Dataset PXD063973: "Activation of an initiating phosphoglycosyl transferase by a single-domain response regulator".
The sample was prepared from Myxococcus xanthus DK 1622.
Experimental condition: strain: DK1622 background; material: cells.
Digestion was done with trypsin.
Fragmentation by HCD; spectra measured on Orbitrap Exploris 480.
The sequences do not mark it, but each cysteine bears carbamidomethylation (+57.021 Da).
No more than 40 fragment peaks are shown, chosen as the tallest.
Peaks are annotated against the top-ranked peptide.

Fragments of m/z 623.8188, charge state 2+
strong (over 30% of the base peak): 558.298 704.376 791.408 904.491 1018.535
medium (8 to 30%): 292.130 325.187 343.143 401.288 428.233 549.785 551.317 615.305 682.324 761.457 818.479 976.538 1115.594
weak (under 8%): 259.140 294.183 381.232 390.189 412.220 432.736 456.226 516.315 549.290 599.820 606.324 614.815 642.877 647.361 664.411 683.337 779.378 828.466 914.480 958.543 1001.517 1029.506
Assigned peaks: 401.288 -> y3 +LLR, 516.315 -> y4 +D, 647.361 -> y5 +M, 704.376 -> y6 +G, 791.408 -> y7 +S, 904.491 -> y8 +L, 1018.535 -> y9 +N, 1115.594 -> y10 +P, 558.298 -> y10^2, 343.143 -> b3 +MPN, 456.226 -> b4 +L, 1001.517 -> y9-NH3, 549.290 -> y10-H2O^2, 549.785 -> y10-NH3^2, 428.233 -> a4, 614.815 -> prec-H2O^2, 615.305 -> prec-NH3^2, 325.187 -> int. PNL, 412.220 -> int. PNLS
Suggested sequence: MPNLSGMDLLR
Confidence: 0.99
Mods: none | Theoretical neutral mass: 1245.6210 Da | Mass error: +1.7 ppm | Matched intensity: 76% | Bond coverage: 8 of 10 | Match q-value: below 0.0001 | Source protein: DNA-binding reponse regulator HsfA (hsfA, Q1D1F9) | Residues: 60-70 | Protein's organism: Myxococcus xanthus | Measured neutral mass: 1245.623 Da
Apparently also in the isolation window: YQKFDPIGTGPLGTVFK [z=3] - 292.130 -> b2, 294.183 -> y2, 551.317 -> y5, 682.324 -> b5, 761.457 -> y7, 779.378 -> b6, 818.479 -> y8